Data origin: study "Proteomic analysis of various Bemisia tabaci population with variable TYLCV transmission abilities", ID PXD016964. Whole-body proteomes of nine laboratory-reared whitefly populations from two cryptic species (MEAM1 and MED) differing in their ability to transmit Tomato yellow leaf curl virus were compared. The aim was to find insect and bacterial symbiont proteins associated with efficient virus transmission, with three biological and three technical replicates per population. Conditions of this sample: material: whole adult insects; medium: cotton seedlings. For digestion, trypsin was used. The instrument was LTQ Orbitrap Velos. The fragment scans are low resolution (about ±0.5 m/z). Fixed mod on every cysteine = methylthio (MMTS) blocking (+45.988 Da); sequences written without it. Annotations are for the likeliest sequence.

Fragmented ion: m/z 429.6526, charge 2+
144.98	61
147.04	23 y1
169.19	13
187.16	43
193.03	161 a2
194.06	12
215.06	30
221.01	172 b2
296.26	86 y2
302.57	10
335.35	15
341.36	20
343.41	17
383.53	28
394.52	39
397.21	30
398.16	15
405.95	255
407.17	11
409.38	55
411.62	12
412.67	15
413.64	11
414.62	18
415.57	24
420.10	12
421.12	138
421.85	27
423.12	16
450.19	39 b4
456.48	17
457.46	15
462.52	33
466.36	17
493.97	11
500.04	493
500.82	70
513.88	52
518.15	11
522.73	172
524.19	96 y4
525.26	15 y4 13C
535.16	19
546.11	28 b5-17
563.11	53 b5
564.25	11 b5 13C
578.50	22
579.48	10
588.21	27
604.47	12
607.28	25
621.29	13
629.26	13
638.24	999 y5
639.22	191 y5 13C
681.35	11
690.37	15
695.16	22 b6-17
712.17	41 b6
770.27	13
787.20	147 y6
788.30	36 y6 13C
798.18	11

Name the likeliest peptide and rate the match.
{"ACNDICK": 0.99}

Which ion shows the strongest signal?
The ion y5 accounts for m/z 638.24: the last 5 residues (NDICK), charge 1+.

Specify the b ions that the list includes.
b2, b4, b5 and b6.